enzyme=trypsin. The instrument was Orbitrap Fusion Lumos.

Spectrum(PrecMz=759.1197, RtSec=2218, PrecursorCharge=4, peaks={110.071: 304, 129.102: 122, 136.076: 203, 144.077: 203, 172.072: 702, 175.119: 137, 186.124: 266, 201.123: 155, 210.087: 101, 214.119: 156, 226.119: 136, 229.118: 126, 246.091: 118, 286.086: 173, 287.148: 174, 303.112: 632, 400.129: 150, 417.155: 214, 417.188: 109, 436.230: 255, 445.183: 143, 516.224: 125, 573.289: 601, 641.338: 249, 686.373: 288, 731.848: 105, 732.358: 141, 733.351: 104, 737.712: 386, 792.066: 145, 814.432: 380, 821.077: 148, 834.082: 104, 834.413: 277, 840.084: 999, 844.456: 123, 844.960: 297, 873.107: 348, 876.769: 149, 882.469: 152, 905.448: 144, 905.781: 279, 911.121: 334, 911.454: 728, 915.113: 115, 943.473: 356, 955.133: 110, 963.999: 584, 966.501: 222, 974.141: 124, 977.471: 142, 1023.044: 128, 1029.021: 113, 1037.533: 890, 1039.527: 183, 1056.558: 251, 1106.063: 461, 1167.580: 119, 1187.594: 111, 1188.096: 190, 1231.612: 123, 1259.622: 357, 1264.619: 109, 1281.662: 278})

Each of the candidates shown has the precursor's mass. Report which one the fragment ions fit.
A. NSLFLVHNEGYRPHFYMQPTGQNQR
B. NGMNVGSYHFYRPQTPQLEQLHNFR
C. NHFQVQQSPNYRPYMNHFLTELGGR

Answer: B, NGMNVGSYHFYRPQTPQLEQLHNFR. Matched b and y ions per candidate: 1 for A, 25 for B and 1 for C.

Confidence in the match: almost certain
Assigned peaks:
175.119  y1
436.230  y3
573.289  y4
287.148  y4 2+
686.373  y5
814.432  y6
943.473  y7
1056.558  y8
1281.662  y10
641.338  y10 2+
882.469  y14 2+
963.999  y15 2+
1037.533  y16 2+
1106.063  y17 2+
737.712  y17 3+
1187.594  y18 2+
792.066  y18 3+
1259.622  y20 2+
840.084  y20 3+
873.107  y21 3+
911.121  y22 3+
172.072  b2
303.112  b3
417.155  b4
516.224  b5
1039.527  y8-NH3
1167.580  y9-NH3
1029.021  y16-NH3 2+
286.086  b3-NH3
400.129  b4-NH3
144.077  a2
186.124  int. NV-CO
214.119  int. NV
226.119  int. PQ
246.091  int. MN
445.183  int. GSYH
110.071  H immonium
136.076  Y immonium
911.454  y22 3+ 13C
1188.096  y18 2+ 13C